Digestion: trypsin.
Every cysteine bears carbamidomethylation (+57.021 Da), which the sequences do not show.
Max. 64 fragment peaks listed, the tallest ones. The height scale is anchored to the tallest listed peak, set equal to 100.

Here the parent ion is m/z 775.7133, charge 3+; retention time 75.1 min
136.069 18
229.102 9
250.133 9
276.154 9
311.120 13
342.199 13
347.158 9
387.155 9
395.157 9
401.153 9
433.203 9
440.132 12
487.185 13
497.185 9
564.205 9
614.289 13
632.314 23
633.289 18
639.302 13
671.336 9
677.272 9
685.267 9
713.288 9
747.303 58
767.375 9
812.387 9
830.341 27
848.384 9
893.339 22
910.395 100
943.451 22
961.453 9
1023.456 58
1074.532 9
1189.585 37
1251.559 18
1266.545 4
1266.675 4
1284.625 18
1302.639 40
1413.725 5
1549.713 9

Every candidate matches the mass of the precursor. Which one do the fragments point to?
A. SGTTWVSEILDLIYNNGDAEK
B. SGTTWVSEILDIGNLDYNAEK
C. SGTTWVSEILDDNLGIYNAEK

Candidate A: SGTTWVSEILDLIYNNGDAEK.

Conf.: 0.99
Ion assignments:
276.154: y2
347.158: b4
614.289: b6-H2O
632.314: b6
633.289: y6
848.384: b8
910.395: y8
943.451: b9-H2O
961.453: b9
1023.456: y9
1074.532: b10
1189.585: b11
1284.625: b12-H2O
1302.639: b12